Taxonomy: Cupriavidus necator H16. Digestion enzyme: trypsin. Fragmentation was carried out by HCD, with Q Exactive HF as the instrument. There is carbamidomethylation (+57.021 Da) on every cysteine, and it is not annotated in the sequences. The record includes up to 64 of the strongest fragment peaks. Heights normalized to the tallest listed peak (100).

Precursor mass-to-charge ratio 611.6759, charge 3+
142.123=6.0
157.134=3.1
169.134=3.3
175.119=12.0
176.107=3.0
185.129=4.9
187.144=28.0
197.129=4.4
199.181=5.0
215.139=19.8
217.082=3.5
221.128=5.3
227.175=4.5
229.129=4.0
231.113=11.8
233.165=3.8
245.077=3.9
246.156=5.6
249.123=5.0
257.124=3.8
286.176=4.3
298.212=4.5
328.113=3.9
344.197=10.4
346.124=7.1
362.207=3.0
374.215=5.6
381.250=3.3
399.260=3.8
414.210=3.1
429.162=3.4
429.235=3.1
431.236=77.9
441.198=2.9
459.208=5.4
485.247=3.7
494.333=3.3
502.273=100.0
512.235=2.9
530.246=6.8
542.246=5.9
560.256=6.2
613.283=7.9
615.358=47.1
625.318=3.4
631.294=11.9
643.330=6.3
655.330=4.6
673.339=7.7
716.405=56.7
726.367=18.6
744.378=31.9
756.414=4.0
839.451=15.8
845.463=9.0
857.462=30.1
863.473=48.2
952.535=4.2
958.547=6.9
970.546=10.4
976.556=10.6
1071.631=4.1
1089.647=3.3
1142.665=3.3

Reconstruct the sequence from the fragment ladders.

From precursor m/z 611.6759 and charge 3+, the neutral mass comes to 1832.006 Da.

y ions: C-terminus first, starting mass water plus a proton (19.018):
y1 175.119: +156.101 = R
y2 246.156: +71.037 = A
y3 374.215: +128.059 = Q
y4 431.236: +57.021 = G
y5 502.273: +71.037 = A
y6 615.358: +113.085 = L/I
y7 716.405: +101.047 = T
y8 863.473: +147.068 = F
y9 976.556: +113.083 = L/I
y10 1089.647: +113.091 = L/I
What remains between the final y ion and the whole peptide (MH+)? 743.37 = a stretch that the mass alone does not identify

Start at 1.007 (a proton) and follow the b series from the N-terminus:
b2 215.139: +214.132 = a gap that could be L/I + T
b4 459.208: +244.069 = a gap that could be D + E, or M(+15.99) + P
b5 560.256: +101.048 = T
b6 673.339: +113.083 = L/I
b7 744.378: +71.039 = A
b8 857.462: +113.084 = L/I
b9 970.546: +113.084 = L/I

Putting the steps together: {214.132}{244.069}TLALLFTLAGQAR. This is not a full sequence. L stands for leucine or isoleucine, which have the same mass.

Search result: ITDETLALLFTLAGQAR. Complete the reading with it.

- IT: calculated 214.132, observed 214.132
- DE: calculated 244.070, observed 244.069
Total: 1832.004 Da calculated, 1832.006 Da from the precursor.

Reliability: confident
Fragment matches: y(1) (175.119); y(2) (246.156); y(3) (374.215); y(4) (431.236); y(5) (502.273); y(6) (615.358); y(7) (716.405); y(8) (863.473); y(9) (976.556); y(10) (1089.647); b(2) (215.139); b(4) (459.208); b(5) (560.256); b(6) (673.339); b(7) (744.378); b(8) (857.462); b(9) (970.546); y(2)-17 (229.129); y(4)-17 (414.210); y(5)-17 (485.247); y(8)-18 (845.463); y(9)-18 (958.547); y(10)-18 (1071.631); y(11)-18 (1142.665); b(2)-18 (197.129); b(4)-18 (441.198); b(5)-18 (542.246); b(6)-18 (655.330); b(7)-18 (726.367); b(8)-18 (839.451); b(9)-18 (952.535); a(2) (187.144); internal-LA-28 (157.134); internal-LA (185.129); internal-LL-28 (199.181); internal-TD (217.082); internal-FT-28 (221.128); internal-LL (227.175); internal-FT-18 (231.113); internal-DE (245.077); internal-FT (249.123); internal-AGQ (257.124); internal-TLA (286.176); internal-LAL (298.212); internal-TDE-18 (328.113); internal-LFT-18 (344.197); internal-TDE (346.124); internal-LFT (362.207); internal-TLAL (399.260)